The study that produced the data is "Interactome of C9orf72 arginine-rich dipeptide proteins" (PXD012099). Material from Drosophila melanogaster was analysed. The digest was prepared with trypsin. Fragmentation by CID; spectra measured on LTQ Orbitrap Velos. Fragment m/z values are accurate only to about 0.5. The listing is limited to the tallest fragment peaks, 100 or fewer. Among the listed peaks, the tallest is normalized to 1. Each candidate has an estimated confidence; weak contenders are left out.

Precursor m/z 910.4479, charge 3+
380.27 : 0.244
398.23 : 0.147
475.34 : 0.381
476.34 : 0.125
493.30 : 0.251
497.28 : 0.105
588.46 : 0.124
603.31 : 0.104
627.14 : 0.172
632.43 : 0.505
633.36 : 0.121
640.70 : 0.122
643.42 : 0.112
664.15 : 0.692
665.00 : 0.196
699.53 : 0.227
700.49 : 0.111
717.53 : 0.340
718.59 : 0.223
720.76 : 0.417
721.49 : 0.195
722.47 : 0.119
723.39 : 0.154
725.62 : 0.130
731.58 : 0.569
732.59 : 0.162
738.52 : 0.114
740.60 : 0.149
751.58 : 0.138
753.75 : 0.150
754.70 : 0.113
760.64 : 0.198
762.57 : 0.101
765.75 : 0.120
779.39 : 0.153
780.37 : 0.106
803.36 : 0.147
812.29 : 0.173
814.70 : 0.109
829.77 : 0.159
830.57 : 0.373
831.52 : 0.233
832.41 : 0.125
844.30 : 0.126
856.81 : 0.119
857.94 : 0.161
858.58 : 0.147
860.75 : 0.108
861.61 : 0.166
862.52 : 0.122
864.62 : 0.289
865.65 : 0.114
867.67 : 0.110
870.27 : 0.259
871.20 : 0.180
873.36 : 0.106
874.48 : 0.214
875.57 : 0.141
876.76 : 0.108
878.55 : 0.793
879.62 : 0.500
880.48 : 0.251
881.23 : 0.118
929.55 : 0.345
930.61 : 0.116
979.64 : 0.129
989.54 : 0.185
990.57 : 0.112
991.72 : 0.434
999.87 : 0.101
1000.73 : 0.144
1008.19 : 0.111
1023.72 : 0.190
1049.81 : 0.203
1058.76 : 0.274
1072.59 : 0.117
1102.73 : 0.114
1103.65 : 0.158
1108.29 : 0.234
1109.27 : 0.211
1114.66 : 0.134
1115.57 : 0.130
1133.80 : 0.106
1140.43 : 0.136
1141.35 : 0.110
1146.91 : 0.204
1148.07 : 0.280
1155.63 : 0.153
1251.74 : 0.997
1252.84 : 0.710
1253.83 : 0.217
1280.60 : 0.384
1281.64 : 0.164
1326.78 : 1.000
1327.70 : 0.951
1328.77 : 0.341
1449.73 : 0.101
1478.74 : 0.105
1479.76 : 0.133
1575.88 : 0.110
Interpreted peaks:
632.43: y5
731.58: y6 +V
878.55: y7 +F
991.72: y8 +L
1251.74: y10 +PY
1449.73: y12 +PT
725.62: y12^2+
493.30: b5
864.62: b8 +NQE
979.64: b9 +D
1280.60: b11 +ED[Carbamidomethyl]
1478.74: b13 +PT
1575.88: b14 +P
870.27: b15^2+ +Y
1049.81: b18^2+ +LFV
475.34: b5-H2O
717.53: b7-H2O
476.34: b5-H2O iso1
633.36: y5 iso1
732.59: y6 iso1
865.65: b8 iso1
879.62: y7 iso1
1281.64: b11 iso1
Possible sequences:
- PKPVANQEDED[Carbamidomethyl]PTPYLFVSLEQR [toss-up]
- PKPVANQEDE[Carbamidomethyl]DPTPYLFVSLEQR [long shot]
- PKPVANQED[Carbamidomethyl]EDPTPYLFVSLEQR [long shot]
The fragments leave the site open.
Measured neutral mass: 2728.322 Da